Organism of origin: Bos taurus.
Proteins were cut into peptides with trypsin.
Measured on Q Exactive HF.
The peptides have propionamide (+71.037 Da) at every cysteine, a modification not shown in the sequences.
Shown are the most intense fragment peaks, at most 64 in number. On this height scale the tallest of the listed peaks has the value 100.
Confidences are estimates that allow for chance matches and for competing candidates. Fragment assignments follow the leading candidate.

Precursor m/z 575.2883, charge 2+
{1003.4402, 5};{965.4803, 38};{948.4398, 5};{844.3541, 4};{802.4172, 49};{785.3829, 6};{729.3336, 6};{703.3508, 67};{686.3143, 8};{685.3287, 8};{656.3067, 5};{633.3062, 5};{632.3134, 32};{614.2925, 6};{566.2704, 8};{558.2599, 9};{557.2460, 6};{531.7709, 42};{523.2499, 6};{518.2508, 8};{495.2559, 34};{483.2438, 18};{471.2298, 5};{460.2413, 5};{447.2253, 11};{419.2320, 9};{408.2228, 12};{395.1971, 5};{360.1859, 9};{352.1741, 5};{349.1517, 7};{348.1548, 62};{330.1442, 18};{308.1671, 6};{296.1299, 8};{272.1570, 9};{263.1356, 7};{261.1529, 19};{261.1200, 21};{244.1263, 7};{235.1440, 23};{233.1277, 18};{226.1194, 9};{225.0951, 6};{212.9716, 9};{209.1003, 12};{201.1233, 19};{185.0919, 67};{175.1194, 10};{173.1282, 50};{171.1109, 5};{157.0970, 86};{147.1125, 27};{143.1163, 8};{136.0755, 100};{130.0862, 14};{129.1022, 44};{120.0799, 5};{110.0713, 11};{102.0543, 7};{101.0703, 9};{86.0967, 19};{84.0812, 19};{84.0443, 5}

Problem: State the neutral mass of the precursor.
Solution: Mass (neutral) 1148.562 Da, computed as (m/z − 1.00728) × 2.

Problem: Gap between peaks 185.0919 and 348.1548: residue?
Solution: Observed 163.0629, residue mass 163.0633, matched to tyrosine (Y).

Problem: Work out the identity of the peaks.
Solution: imm(K-NH3) 84.0812; imm(H) 110.0713; imm(F) 120.0799; y1-H2O 129.1022; y1-NH3 130.0862; imm(Y) 136.0755; internal VA-CO 143.1163; y1 147.1125; a2 157.0970; internal VA 171.1109; b2 185.0919; y2-NH3 244.1263; y2 261.1529; b3-H2O 330.1442; b3 348.1548; internal SFN 349.1517; y3 408.2228; b4 447.2253; y8^2+ 483.2438; y4 495.2559; y9^2+ 531.7709; y5 632.3134; y6 703.3508; y7 802.4172; y8 965.4803

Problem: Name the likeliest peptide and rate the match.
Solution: SPYVAHSFNK (99%)

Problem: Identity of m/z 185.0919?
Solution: mz=185.0919; ion=b2; description=the first 2 residues (SP), charge 1+

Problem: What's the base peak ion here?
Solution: The ion observed at m/z 136.0755 is imm(Y). It represents the immonium ion of tyrosine.